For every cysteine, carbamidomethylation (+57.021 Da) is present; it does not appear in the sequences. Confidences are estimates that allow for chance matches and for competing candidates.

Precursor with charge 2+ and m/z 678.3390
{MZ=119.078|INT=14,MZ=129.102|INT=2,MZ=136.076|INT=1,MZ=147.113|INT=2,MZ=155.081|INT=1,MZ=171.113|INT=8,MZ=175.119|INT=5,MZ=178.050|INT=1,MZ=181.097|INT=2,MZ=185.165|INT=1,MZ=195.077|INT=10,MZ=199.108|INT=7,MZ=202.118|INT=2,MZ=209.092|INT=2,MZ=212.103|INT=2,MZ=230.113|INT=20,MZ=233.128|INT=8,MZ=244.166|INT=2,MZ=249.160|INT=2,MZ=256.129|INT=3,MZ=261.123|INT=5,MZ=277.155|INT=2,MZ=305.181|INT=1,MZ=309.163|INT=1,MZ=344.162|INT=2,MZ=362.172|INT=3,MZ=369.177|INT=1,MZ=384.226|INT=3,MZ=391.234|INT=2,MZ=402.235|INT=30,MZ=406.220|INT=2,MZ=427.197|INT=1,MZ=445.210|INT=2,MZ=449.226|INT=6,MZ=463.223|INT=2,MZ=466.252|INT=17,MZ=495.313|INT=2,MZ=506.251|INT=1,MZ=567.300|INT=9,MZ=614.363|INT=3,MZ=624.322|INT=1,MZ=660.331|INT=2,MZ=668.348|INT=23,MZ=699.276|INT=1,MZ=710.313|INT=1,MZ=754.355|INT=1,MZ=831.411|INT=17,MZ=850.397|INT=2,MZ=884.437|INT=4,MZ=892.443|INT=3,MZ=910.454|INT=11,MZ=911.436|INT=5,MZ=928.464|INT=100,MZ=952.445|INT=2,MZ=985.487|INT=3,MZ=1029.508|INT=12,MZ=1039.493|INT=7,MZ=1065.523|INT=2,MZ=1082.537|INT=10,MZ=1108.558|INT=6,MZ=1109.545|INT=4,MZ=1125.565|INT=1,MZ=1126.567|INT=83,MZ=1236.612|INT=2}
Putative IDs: {"TQPTPYTTPGHR": 0.99}
Molecular formula: C59H90N18O19; Calculated mass: 1354.6630 Da; Explained intensity: 74%; Bond coverage: 8 of 11; From protein: Uncharacterized protein (g.30745, A0A1B6GU85); Residues: 52-63
Annotation: 928.464 = y8, 1126.567 = y10, 668.348 = y6, 230.113 = b2, 831.411 = y7, 466.252 = y4, 1029.508 = y9, 910.454 = y8-H2O, 567.300 = y5, 171.113 = int PT-CO, 233.128 = int PY-CO, 199.108 = int PT, 449.226 = y4-NH3, 1108.558 = y10-H2O, 175.119 = y1, 261.123 = int PY, 911.436 = y8-NH3, 1109.545 = y10-NH3, 362.172 = int TPY, 256.129 = int TPG, 1236.612 = y11-H2O, 181.097 = int PT-H2O, 212.103 = b2-H2O, 202.118 = a2, 344.162 = int TPY-H2O, 506.251 = y9-H2O^2, 136.076 = Imm-Y, 155.081 = int PG

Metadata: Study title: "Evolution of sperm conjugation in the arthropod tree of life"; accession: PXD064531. Experimental condition: organism: Cuerna striata; material: spermatostyles (pooled from several males); extract: SDS-PAGE gel slice, in-gel tryptic digest; fraction: gel slice 3. Proteins were proteolysed with trypsin. The instrument used was Orbitrap Fusion Lumos.